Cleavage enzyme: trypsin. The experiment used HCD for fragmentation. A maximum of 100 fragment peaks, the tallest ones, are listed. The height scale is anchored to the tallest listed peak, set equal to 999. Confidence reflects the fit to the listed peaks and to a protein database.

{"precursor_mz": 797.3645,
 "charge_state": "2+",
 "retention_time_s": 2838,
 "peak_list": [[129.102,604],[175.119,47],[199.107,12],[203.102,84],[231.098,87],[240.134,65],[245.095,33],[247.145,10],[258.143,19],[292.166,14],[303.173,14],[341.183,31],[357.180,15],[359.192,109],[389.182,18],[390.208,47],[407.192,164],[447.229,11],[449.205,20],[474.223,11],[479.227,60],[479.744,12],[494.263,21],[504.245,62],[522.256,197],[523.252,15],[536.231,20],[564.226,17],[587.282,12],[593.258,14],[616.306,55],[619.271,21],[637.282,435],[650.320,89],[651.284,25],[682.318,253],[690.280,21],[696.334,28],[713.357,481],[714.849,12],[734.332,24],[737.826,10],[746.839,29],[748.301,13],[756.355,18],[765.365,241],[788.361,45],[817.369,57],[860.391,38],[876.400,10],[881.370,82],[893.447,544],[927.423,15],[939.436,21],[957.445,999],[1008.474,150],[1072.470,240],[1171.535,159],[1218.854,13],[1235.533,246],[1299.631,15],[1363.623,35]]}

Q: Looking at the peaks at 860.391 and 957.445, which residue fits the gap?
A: Here the gap is 97.054, a match for proline (P) with its residue mass of 97.053.

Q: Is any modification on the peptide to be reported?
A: Yes, the peptide has oxidation on M7.

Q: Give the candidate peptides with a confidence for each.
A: TEKYDPM[Oxidation]PPESQR
ID confidence: 0.99

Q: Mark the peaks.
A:
175.119  y1
390.208  y3
616.306  y5
713.357  y6
357.180  y6^2
860.391  y7
957.445  y8
479.227  y8^2
1072.470  y9
1235.533  y10
1363.623  y11
682.318  y11^2
746.839  y12^2
231.098  b2
359.192  b3
522.256  b4
637.282  b5
734.332  b6
881.370  b7
696.334  y6-17
893.447  y8-64
939.436  y8-18
447.229  y8-64^2
1008.474  y9-64
1171.535  y10-64
1299.631  y11-64
650.320  y11-64^2
341.183  b3-18
504.245  b4-18
619.271  b5-18
817.369  b7-64
203.102  a2
494.263  a4
765.365  p-64^2
788.361  p-18^2
240.134  int. EK-18
245.095  int. PM[Oxidation]
258.143  int. EK
292.166  int. KY
407.192  int. KYD
536.231  int. EKYD

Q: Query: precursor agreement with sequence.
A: Calculated m/z: 797.3643; error: +0.2 ppm.

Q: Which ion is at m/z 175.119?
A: m/z 175.119 is due to y1, that is, the last residue (R), charge 1+.

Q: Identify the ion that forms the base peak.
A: m/z 957.445 is assigned as y8, that is, the last 8 residues (PMPPESQR), charge 1+.